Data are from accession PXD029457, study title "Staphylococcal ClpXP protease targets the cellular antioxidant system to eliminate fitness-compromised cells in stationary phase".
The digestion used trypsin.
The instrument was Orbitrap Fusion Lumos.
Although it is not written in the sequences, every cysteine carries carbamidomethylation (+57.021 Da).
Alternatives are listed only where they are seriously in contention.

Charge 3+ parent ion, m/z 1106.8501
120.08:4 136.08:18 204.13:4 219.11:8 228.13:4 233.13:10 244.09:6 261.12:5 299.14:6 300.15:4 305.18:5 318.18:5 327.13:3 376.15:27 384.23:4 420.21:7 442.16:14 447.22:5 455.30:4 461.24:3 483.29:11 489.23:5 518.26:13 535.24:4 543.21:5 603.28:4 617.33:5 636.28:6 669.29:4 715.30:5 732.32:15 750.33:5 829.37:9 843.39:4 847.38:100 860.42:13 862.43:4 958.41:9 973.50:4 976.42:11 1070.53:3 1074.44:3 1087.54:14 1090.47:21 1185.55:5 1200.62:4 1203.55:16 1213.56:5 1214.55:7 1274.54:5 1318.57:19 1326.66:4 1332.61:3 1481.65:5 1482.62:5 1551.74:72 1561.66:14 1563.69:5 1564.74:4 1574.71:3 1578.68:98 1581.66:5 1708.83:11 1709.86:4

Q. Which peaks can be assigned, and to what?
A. 120.08 -> imm(F); 136.08 -> imm(Y); 204.13 -> y2; 219.11 -> b2; 228.13 -> LN internal; 233.13 -> PY-CO internal; 244.09 -> NE internal; 261.12 -> PY internal; 299.14 -> YY-CO internal; 300.15 -> VEA internal; 305.18 -> y3; 318.18 -> b3; 327.13 -> YY internal; 376.15 -> PYD internal; 420.21 -> y4; 442.16 -> YYD internal; 447.22 -> b4; 489.23 -> PYDL internal; 518.26 -> b5; 535.24 -> y5; 603.28 -> PYDLN internal; 617.33 -> b6; 636.28 -> y6; 732.32 -> y7-H2O; 750.33 -> y7; 829.37 -> y8-H2O; 843.39 -> b8-NH3; 847.38 -> y8; 860.42 -> b8; 958.41 -> y9-H2O; 973.50 -> b9; 976.42 -> y9; 1070.53 -> b11-NH3; 1087.54 -> b11; 1090.47 -> y10; 1200.62 -> b12; 1203.55 -> y11; 1318.57 -> y12; 1481.65 -> y13; 1561.66 -> y14-NH3; 1578.68 -> y14

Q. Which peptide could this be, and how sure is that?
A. AFVEAVNELGGIYYDVPYDLNEPNTDDTGK
Match probability: 99%